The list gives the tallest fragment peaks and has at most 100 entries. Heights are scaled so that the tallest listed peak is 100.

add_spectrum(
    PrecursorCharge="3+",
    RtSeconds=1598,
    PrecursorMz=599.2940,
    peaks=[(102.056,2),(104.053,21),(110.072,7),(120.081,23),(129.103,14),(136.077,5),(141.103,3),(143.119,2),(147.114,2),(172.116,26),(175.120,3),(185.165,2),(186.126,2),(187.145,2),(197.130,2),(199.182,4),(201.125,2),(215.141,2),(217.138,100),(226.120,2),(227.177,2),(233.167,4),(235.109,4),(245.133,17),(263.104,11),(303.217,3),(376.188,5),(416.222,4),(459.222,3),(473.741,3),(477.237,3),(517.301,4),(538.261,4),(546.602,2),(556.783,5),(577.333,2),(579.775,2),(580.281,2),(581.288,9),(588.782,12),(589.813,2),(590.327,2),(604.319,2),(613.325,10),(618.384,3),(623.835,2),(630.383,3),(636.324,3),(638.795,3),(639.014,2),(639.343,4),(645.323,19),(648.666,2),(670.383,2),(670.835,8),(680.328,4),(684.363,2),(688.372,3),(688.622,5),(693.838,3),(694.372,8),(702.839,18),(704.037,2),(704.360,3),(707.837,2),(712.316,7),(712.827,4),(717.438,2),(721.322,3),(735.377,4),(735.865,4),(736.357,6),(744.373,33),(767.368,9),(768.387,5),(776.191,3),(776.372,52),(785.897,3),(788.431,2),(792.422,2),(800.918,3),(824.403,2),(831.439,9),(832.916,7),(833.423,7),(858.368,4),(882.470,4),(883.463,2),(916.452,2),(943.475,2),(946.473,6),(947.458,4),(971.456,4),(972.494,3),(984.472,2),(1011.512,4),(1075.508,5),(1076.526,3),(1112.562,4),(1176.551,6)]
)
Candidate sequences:
* MIFDLTEDHIMM[Oxidation]RK: 0.55
* MIFDLTEDHIM[Oxidation]MRK: 0.45
The fragments leave the site open.
Protein match: Acyl-CoA dehydrogenase (DEACI_1119, A0A8S0XAY4)
Residues: 1-14
Precursor neutral mass: 1794.860 Da
What each peak is (first sequence): imm(E) at 102.06, imm(M) at 104.05, imm(H) at 110.07, imm(F) at 120.08, y1-18 at 129.10, y1 at 147.11, internal LT-28 at 187.15, internal LT-18 at 197.13, internal LT at 215.14, a2 at 217.14, internal FD-28 at 235.11, b2 at 245.13, internal FD at 263.10, y2 at 303.22, internal IFD at 376.19, y6^2 at 416.22, y7^2 at 473.74, internal FDLT at 477.24, y8^2 at 538.26, y9-64^2 at 556.78, y9-18^2 at 579.78, y9-18^2 13C at 580.28, y4 at 581.29, y9^2 at 588.78, y10-64^2 at 613.33, y5-64 at 630.38, y10-18^2 at 636.32, y10^2 at 645.32, y11-64^2 at 670.84, y11-18^2 at 693.84, y5 at 694.37, y11^2 at 702.84, y12-64^2 at 744.37, y12-18^2 at 767.37, y12^2 at 776.37, y13-64^2 at 800.92, y13-17^2 at 824.40, y6 at 831.44, y13^2 at 832.92, y13^2 13C at 833.42, y7-64 at 882.47, y7 at 946.47, y8-64 at 1011.51, y8 at 1075.51, y9-64 at 1112.56, y9 at 1176.55

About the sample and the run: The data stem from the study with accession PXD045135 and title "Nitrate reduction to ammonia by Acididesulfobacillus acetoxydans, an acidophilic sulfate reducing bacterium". organism=Acididesulfobacillus acetoxydans. Conditions of this sample: strain: DSM 29876; material: cells; medium: anoxic basal medium with glycerol and yeast extract; time: mid-exponential phase; treatment: sulfate as electron acceptor (20 mM sulfate). enzyme=trypsin. Peptides were fragmented with HCD and the spectra were recorded on Orbitrap Exploris 480.